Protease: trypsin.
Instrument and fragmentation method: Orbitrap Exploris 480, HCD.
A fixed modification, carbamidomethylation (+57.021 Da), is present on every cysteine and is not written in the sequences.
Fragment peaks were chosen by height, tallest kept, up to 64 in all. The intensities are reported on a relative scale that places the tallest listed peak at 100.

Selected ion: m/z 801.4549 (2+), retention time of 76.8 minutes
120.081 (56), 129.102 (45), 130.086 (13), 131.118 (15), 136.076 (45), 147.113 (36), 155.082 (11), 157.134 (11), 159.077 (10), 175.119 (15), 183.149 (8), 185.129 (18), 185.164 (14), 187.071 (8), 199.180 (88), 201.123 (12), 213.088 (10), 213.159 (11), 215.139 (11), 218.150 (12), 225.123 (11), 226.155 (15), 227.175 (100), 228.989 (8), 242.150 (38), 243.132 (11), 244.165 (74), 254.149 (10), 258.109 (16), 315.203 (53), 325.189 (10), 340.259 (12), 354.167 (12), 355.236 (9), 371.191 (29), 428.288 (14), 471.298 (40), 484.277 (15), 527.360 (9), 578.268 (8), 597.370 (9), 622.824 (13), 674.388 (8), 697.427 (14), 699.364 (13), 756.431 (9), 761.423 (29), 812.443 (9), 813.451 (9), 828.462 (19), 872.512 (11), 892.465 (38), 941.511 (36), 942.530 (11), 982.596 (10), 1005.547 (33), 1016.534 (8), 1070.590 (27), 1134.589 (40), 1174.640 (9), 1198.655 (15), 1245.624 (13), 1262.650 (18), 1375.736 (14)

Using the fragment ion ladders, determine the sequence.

The uncharged mass of the precursor at m/z 801.4549 (2+) is 1600.895 Da.

From a start of water plus a proton (19.018), the y ions read from the C-terminal end:
y1 147.113: +128.095 = K
y2 244.165: +97.052 = P
y3 315.203: +71.038 = A
y4 428.288: +113.085 = L/I
y5 527.360: +99.072 = V
y6 674.388: +147.028 = M(+15.99)
y7 761.423: +87.035 = S
y8 892.465: +131.042 = M
y9 1005.547: +113.082 = L/I
y10 1134.589: +129.042 = E
y11 1262.650: +128.061 = Q
y12 1375.736: +113.086 = L/I
From the last y ion to the intact peptide (MH+): 226.17 = a gap consistent with L/I + L/I

b ladder, starting at 1.007 for a proton, read from the N-terminus:
b2 227.175: +226.168 = a gap consistent with L/I + L/I
b3 340.259: +113.084 = L/I

Reading, N- to C-terminus: [gap 226.168]LQELMSM(+15.99)VLAPK (unresolved stretches are given as masses). L = Leu or Ile.

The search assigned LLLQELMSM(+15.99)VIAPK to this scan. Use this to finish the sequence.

Gap 226.168 -> LL (226.168)
Total: 1600.893 Da calculated, 1600.895 Da from the precursor.

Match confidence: 0.99
Fragment matches: 129.102 y1-H2O | 130.086 y1-NH3 | 147.113 y1 | 157.134 internal-IA-CO | 185.129 internal-IA | 185.164 internal-VI-CO | 199.180 a2 | 213.159 internal-VI | 215.139 internal-EL-CO | 225.123 internal-EL-H2O | 226.155 y2-H2O | 227.175 b2 | 242.150 internal-LQ | 243.132 internal-EL | 244.165 y2 | 258.109 internal-QE | 315.203 y3 | 340.259 b3 | 355.236 internal-LLQ | 371.191 internal-LQE | 428.288 y4 | 484.277 internal-LLQE | 527.360 y5 | 622.824 y11-H2O^2 | 674.388 y6 | 697.427 y7-CH4SO | 761.423 y7 | 828.462 y8-CH4SO | 892.465 y8 | 1005.547 y9 | 1070.590 y10-CH4SO | 1134.589 y10 | 1198.655 y11-CH4SO | 1245.624 y11-NH3 | 1262.650 y11 | 1375.736 y12